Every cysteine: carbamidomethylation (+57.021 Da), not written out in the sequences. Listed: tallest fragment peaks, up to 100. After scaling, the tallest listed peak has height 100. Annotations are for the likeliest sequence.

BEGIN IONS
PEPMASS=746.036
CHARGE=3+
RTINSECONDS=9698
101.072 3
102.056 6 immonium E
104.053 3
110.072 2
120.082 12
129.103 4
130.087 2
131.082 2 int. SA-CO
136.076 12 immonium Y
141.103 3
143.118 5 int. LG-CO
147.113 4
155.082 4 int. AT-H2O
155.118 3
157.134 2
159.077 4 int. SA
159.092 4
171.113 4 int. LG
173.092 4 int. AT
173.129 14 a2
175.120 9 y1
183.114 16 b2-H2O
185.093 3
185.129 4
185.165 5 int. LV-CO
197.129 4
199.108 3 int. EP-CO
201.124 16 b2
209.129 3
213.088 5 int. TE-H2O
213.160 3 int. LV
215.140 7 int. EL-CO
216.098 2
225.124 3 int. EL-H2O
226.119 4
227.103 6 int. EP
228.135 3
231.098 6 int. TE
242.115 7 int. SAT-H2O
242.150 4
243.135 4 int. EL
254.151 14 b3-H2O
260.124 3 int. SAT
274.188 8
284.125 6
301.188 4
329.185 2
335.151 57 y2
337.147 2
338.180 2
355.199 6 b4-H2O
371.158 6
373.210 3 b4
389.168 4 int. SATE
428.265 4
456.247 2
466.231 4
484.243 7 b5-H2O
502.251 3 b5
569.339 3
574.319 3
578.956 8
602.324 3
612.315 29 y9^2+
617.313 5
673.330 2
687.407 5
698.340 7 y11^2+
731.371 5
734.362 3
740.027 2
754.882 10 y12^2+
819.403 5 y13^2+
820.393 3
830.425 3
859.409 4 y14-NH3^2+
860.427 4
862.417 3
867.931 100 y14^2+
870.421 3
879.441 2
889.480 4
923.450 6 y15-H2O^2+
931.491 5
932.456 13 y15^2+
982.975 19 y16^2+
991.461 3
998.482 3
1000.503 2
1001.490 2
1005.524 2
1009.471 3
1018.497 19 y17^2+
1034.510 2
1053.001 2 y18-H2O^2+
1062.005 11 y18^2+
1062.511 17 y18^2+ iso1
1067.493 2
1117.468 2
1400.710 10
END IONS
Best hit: LSATEPELGDYRELVLDCR [very strong]
Modifications: only the fixed ones | Monoisotopic mass: 2235.0841 Da | Share of listed intensity explained: 70% | Source protein: Macrophage-stimulating protein receptor (MST1R, Q04912) | Residues: 283-301 | Protein's organism: Homo sapiens

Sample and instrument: Sample: Homo sapiens. Conditions of this sample: material: colorectal tissue, microdissected cells (FFPE); clinical group: adenoma. The digest was prepared with trypsin. Tandem mass spectra were obtained by HCD.